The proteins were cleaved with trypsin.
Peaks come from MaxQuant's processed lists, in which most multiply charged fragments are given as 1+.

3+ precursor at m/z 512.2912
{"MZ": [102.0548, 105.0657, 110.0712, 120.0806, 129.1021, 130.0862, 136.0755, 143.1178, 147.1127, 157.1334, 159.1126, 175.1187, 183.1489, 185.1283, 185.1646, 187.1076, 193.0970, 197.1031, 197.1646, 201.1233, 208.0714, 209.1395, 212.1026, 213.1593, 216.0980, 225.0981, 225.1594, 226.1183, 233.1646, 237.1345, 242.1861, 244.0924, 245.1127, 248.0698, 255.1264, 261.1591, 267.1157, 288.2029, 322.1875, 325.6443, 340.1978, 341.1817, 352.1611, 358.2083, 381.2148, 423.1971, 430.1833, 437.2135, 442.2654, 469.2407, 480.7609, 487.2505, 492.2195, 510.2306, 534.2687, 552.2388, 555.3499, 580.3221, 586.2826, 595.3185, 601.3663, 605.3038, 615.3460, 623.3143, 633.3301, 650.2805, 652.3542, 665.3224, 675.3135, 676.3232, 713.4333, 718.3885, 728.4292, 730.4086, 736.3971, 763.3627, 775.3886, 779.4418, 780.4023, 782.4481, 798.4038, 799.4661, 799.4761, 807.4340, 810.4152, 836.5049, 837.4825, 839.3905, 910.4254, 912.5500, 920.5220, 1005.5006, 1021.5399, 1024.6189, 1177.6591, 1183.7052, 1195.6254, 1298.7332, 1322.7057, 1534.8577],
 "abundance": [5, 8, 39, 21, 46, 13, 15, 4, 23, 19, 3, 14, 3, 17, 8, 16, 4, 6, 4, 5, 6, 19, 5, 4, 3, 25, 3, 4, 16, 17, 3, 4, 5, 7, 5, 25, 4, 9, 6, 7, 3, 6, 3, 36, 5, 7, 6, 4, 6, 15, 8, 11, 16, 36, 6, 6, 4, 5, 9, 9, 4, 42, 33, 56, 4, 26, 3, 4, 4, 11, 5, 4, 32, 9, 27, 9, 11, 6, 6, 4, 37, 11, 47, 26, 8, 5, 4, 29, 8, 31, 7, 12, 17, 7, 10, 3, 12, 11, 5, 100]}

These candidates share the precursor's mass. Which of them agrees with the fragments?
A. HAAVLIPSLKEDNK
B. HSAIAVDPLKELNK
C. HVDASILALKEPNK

Answer: C
Totals of matched b and y ions: 3 for A, 3 for B and 20 for C.

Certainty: 0.99
Fragment annotation: p at 1534.8577 | b6 at 623.3143 | y1-H2O at 129.1021 | b6-H2O at 605.3038 | Imm-H at 110.0712 | y3 at 358.2083 | b5 at 510.2306 | y5 at 615.3460 | y6 at 728.4292 | y8 at 912.5500 | b7 at 736.3971 | b8 at 807.4340 | y2 at 261.1591 | y1 at 147.1127 | a2 at 209.1395 | internal LA-CO at 157.1334 | b2 at 237.1345 | internal LA at 185.1283 | b5-H2O at 492.2195 | y4-H2O at 469.2407 | y1-NH3 at 130.0862 | y7 at 799.4661 | y12 at 1298.7332 | y4 at 487.2505 | b11 at 1177.6591 | a6 at 595.3185 | b9 at 920.5220 | b4 at 423.1971 | a8 at 779.4418 | y3-NH3 at 341.1817 | internal ALKE at 442.2654 | Imm-E at 102.0548 | b4^2 at 212.1026 | b11-H2O^2 at 580.3221 | internal SI at 201.1233 | b7-H2O at 718.3885 | y3-H2O at 340.1978 | internal LK at 242.1861 | b3 at 352.1611 | y11 at 1183.7052